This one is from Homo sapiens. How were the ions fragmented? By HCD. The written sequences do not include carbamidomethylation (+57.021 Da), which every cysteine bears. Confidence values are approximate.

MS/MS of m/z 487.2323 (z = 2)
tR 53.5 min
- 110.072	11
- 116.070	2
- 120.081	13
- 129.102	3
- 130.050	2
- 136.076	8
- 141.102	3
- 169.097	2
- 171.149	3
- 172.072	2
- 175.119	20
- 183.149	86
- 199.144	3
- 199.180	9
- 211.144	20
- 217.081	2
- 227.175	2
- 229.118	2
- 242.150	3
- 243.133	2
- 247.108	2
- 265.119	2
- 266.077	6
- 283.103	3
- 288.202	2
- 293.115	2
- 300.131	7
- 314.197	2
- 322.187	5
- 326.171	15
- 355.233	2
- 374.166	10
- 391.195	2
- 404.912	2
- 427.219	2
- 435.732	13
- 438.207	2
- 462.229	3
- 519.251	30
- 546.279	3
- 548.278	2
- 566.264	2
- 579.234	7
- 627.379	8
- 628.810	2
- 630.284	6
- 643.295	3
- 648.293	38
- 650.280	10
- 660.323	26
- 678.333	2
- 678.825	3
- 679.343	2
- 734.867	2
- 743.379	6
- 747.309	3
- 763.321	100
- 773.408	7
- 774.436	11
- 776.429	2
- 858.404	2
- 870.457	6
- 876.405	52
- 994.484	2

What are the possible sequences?
PLDEGASER
Posterior probability: 99%

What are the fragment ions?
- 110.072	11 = none
- 116.070	2 = none
- 120.081	13 = none
- 129.102	3 = none
- 130.050	2 = none
- 136.076	8 = none
- 141.102	3 = none
- 169.097	2 = none
- 171.149	3 = none
- 172.072	2 = none
- 175.119	20 = y1+
- 183.149	86 = a2+
- 199.144	3 = none
- 199.180	9 = none
- 211.144	20 = b2+
- 217.081	2 = internal SE
- 227.175	2 = none
- 229.118	2 = internal LD
- 242.150	3 = none
- 243.133	2 = none
- 247.108	2 = none
- 265.119	2 = none
- 266.077	6 = none
- 283.103	3 = none
- 288.202	2 = none
- 293.115	2 = none
- 300.131	7 = none
- 314.197	2 = none
- 322.187	5 = none
- 326.171	15 = b3+
- 355.233	2 = none
- 374.166	10 = y3-NH3+
- 391.195	2 = y3+
- 404.912	2 = none
- 427.219	2 = none
- 435.732	13 = none
- 438.207	2 = none
- 462.229	3 = y4+
- 519.251	30 = y5+
- 546.279	3 = none
- 548.278	2 = none
- 566.264	2 = none
- 579.234	7 = none
- 627.379	8 = none
- 628.810	2 = none
- 630.284	6 = y6-H2O+
- 643.295	3 = none
- 648.293	38 = y6+
- 650.280	10 = none
- 660.323	26 = none
- 678.333	2 = none
- 678.825	3 = none
- 679.343	2 = none
- 734.867	2 = none
- 743.379	6 = none
- 747.309	3 = none
- 763.321	100 = y7+
- 773.408	7 = none
- 774.436	11 = none
- 776.429	2 = none
- 858.404	2 = none
- 870.457	6 = none
- 876.405	52 = y8+
- 994.484	2 = none

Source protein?
Inositol polyphosphate 5-phosphatase OCRL (OCRL, Q01968), residues 722 to 730.

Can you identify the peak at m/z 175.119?
m/z 175.119 corresponds to y1+, i.e. the last residue (R), charge 1+.

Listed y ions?
y1, y3, y4, y5, y6, y7 and y8.

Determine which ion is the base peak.
Identity of m/z 763.321: y7+ - the last 7 residues (DEGASER), charge 1+.